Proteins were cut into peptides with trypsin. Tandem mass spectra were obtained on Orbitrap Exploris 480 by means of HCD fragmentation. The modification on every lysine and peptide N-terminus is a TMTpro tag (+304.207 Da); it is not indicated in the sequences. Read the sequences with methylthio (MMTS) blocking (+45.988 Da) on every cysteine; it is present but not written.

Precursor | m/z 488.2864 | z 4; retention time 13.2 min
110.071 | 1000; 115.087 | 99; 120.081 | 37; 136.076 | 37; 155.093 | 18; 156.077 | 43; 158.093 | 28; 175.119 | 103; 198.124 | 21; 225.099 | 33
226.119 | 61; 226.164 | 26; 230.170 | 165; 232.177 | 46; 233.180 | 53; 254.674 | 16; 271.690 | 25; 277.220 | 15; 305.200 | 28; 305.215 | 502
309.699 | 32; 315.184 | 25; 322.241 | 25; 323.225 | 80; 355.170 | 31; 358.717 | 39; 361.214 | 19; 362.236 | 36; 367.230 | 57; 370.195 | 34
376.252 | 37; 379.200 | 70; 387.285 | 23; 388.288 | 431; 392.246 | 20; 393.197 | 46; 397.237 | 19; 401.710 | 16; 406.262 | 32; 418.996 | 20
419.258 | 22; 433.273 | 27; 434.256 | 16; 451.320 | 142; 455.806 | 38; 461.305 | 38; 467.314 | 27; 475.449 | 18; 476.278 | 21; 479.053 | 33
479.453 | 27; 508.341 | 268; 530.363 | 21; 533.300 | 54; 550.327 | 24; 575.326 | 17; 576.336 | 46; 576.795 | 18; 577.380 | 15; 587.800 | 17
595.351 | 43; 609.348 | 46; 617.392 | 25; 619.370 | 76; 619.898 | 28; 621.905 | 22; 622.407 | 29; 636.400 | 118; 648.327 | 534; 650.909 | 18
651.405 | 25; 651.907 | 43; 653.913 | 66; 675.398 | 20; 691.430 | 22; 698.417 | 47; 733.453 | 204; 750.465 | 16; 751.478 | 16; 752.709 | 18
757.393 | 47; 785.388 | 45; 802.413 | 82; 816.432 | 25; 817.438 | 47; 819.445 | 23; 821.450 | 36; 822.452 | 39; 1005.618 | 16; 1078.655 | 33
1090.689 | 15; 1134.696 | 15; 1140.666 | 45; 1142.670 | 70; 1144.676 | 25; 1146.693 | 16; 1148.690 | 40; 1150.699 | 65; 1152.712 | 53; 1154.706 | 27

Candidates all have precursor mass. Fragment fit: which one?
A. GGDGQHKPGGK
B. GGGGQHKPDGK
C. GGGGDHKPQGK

Candidate C: GGGGDHKPQGK. The counts of b and y ions that match are 6 for A, 9 for B and 16 for C.

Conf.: confident, 99%
Assignments:
imm. H	110.07
internal-PQ-CO	198.12
internal-PQ	226.12
y1 2+	226.16
y2 2+	254.67
whole tag	305.22
y4-NH3 2+	358.72
b1	362.24
y4 2+	367.23
b6 2+	393.20
b2	419.26
y1	451.32
b3	476.28
y2	508.34
internal-KP	530.36
b4	533.30
b7 2+	609.35
y3-NH3	619.37
y3	636.40
b5	648.33
y6 2+	651.91
y4	733.45
a6	757.39
b6	785.39